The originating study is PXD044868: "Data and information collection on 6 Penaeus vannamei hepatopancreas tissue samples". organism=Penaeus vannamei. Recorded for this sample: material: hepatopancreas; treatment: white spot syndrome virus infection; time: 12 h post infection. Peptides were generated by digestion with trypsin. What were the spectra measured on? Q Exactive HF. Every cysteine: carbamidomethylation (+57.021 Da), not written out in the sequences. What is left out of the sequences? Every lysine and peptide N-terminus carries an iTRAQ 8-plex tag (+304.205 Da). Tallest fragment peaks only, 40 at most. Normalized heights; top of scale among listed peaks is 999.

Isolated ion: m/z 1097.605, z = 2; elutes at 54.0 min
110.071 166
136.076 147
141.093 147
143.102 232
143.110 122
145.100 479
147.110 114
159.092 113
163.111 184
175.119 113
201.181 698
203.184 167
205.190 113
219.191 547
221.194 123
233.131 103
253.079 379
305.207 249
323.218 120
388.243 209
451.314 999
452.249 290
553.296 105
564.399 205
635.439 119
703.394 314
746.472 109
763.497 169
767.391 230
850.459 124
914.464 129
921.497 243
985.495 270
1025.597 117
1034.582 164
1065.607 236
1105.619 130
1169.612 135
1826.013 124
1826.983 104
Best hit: M(+15.99)TVDFALAFDQAIK
Match confidence: 99%
Modified residues: oxidation on M1; Molecular formula: C86[13C]14H160N22[15N]2O28S; Theoretical neutral mass: 2193.1965 Da; Backbone bonds with an ion: 10 of 13; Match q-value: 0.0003; Source protein: Carboxypeptidase (C7M84_002022, A0A423TS39); Observed mass: 2193.195 Da
Peak annotations: y1 (451.31), b4-CH4SO (703.39), b1 (452.25), b6 (985.50), b6-CH4SO (921.50), precursor-CH4SO(2+) (1065.61), b4 (767.39), y2 (564.40), y4 (763.50), b7-CH4SO (1034.58), b8 (1169.61), b8-CH4SO (1105.62), b5 (914.46), b5-CH4SO (850.46), y3 (635.44), y6 (1025.60), y4-NH3 (746.47), b2 (553.30)